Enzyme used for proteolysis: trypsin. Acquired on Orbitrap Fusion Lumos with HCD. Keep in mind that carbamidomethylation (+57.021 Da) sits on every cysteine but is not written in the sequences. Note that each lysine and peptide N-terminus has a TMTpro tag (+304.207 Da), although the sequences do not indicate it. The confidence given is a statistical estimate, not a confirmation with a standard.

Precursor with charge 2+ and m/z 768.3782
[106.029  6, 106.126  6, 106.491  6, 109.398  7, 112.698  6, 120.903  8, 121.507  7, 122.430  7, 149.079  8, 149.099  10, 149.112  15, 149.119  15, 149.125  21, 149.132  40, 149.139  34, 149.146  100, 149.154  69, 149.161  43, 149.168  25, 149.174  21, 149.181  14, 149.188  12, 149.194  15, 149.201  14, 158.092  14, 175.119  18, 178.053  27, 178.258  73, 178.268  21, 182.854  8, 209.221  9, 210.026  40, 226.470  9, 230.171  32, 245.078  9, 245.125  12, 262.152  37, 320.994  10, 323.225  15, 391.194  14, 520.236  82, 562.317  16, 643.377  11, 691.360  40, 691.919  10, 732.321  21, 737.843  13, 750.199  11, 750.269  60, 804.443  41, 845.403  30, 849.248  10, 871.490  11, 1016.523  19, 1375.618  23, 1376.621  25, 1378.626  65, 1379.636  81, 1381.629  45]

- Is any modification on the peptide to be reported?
  No, there is none to report.

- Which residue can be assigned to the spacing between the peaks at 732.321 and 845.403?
  Peak-to-peak difference 113.082; matches leucine or isoleucine (L/I), residue mass 113.084.

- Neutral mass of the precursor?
  Take the m/z, subtract 1.00728, multiply what remains by 2, and you get 1534.742 Da.

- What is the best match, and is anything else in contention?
  GAEELPDEESR
Match probability: 99%

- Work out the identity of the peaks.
  y4 520.24, b5 804.44, b4 691.36, y2 262.15, y7 845.40, y6 732.32, b7 1016.52, y1 175.12, b3 562.32, y3 391.19, y1-NH3 158.09, y2-NH3 245.13